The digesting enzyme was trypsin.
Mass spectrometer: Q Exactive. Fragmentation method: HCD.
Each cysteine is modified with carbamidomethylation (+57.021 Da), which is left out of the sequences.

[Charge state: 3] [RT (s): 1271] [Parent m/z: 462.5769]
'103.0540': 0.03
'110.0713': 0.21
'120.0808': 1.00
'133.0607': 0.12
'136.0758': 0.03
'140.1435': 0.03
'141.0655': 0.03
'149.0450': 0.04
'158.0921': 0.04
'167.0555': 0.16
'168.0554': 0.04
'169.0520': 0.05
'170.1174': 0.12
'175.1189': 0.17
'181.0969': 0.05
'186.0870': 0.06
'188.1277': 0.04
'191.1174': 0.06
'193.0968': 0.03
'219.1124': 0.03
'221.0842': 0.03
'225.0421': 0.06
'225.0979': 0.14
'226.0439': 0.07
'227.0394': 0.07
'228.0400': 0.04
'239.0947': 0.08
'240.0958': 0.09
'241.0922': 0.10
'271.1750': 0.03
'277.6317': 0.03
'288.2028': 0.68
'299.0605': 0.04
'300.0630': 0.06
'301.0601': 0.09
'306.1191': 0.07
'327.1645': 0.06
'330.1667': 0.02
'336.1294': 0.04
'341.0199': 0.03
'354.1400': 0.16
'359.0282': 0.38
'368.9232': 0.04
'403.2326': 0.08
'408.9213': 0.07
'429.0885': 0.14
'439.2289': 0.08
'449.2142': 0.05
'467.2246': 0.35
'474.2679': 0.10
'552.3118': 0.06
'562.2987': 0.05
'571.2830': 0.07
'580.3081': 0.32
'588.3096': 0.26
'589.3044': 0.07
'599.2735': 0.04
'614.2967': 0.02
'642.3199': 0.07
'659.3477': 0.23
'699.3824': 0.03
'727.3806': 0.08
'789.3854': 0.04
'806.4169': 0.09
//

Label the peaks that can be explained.
175.1189: y1 +R, 288.2028: y2 +I, 403.2326: y3 +D, 474.2679: y4 +A, 588.3096: y5 +N, 659.3477: y6 +A, 806.4169: y7 +F, 225.0979: b2 +HS, 354.1400: b3 +E, 467.2246: b4 +I, 580.3081: b5 +L, 727.3806: b6 +F, 158.0921: y1-NH3, 271.1750: y2-NH3, 571.2830: y5-NH3, 642.3199: y6-NH3, 789.3854: y7-NH3, 336.1294: b3-H2O, 449.2142: b4-H2O, 562.2987: b5-H2O, 439.2289: a4, 552.3118: a5, 699.3824: a6, 186.0870: internal-AN, 191.1174: internal-FA-CO, 219.1124: internal-FA, 330.1667: internal-SEI, 110.0713: H immonium, 120.0808: F immonium

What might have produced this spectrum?
HSEILFANADIR (99%)

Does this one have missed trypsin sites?
No site was missed.

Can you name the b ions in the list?
b2, b3, b4, b5 and b6.

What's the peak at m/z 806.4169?
The m/z 806.4169 peak is y7, meaning the last 7 residues (FANADIR), charge 1+.